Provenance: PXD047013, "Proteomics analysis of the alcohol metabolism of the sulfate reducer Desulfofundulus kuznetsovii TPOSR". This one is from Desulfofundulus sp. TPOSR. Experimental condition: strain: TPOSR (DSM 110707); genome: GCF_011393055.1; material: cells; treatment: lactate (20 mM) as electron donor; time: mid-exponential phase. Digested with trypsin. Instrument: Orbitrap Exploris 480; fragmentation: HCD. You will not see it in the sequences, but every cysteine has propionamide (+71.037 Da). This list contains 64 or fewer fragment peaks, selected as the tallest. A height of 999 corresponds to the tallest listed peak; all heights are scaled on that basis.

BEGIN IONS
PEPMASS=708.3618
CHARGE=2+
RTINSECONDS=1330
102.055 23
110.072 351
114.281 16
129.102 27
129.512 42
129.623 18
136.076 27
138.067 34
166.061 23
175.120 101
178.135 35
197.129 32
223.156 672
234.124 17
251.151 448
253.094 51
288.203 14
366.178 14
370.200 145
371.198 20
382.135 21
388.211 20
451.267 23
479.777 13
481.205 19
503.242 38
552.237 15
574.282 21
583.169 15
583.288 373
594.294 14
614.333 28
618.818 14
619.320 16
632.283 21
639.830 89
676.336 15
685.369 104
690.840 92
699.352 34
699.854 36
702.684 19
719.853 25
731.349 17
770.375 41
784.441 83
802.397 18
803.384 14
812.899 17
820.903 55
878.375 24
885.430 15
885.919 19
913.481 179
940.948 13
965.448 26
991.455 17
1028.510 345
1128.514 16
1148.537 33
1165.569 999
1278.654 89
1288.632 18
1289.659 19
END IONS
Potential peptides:
- HIHDEVAYYIR: fair
- HLHDEVAYYIR: speculative
The I/L forms fit the peaks equally well.
Explained peaks (best match):
  102.055 imm. E
  110.072 imm. H
  136.076 imm. Y
  175.120 y1
  223.156 a2
  251.151 b2
  253.094 internal-HD
  288.203 y2
  366.178 b6^2+
  370.200 b3-H2O
  382.135 internal-HDE
  388.211 b3
  451.267 y3
  481.205 internal-HDEV
  503.242 b4
  574.282 y9-H2O^2+
  583.288 y9^2+
  614.333 y4
  632.283 b5
  639.830 y10^2+
  685.369 y5
  699.352 precursor-H2O^2+
  699.854 precursor-NH3^2+
  731.349 b6
  784.441 y6
  913.481 y7
  965.448 b8
  1028.510 y8
  1128.514 b9
  1148.537 y9-NH3
  1165.569 y9
  1278.654 y10